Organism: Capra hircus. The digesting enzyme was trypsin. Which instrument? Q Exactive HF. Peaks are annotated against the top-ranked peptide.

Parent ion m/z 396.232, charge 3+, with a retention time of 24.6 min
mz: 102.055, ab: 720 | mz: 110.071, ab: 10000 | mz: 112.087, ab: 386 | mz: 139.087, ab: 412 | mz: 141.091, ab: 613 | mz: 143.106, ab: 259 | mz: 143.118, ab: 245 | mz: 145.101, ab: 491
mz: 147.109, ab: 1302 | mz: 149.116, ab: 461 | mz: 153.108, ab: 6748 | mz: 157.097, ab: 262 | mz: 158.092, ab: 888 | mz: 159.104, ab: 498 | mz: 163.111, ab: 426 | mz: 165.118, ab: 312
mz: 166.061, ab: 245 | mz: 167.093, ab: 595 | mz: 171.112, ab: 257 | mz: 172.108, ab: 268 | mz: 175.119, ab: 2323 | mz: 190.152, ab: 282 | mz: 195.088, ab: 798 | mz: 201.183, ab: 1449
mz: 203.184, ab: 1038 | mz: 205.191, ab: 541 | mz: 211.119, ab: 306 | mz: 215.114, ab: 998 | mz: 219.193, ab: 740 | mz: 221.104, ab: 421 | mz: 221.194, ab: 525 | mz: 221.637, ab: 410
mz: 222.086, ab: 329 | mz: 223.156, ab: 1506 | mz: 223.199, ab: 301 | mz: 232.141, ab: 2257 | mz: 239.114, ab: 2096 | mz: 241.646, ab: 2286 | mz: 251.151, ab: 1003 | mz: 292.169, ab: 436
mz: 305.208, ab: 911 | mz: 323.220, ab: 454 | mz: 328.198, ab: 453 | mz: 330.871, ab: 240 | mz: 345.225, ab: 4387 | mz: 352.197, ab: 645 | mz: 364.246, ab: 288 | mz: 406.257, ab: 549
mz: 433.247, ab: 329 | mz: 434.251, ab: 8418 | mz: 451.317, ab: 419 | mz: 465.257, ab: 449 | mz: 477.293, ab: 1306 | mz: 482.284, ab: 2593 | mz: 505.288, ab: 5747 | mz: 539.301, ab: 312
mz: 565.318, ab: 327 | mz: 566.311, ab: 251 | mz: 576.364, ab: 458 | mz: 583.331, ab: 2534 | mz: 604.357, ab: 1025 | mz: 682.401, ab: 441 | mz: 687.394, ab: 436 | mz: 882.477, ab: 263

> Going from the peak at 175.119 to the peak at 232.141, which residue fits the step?
The gap comes to 57.022. The residue that fits is glycine (G), residue mass 57.021.

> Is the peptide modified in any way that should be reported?
Yes. To be listed: an iTRAQ 8-plex tag on the N-terminus.

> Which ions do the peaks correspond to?
* 175.119 = y1
* 232.141 = y2
* 345.225 = y3
* 482.284 = y4
* 241.646 = y4 2+
* 583.331 = y5
* 292.169 = y5 2+
* 682.401 = y6
* 434.251 = b1
* 505.288 = b2
* 604.357 = b3
* 158.092 = y1-NH3
* 215.114 = y2-NH3
* 328.198 = y3-NH3
* 465.257 = y4-NH3
* 565.318 = y5-H2O
* 687.394 = b4-H2O
* 406.257 = a1
* 477.293 = a2
* 576.364 = a3
* 143.118 = internal-AV-CO
* 171.112 = internal-AV
* 211.119 = internal-TH-CO
* 221.104 = internal-TH-H2O
* 223.156 = internal-HI-CO
* 239.114 = internal-TH
* 251.151 = internal-HI
* 352.197 = internal-THI
* 102.055 = imm(E)
* 110.071 = imm(H)
* 112.087 = imm(R-NH3)

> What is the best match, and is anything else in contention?
[iTRAQ8plex]-EAVTHIGR
Confidence: 99%
Other contenders: none found

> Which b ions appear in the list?
b1, b2 and b3.

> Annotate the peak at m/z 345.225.
The m/z 345.225 peak is y3, meaning the last 3 residues (IGR), charge 1+.

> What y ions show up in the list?
y1, y2, y3, y4, y5 and y6.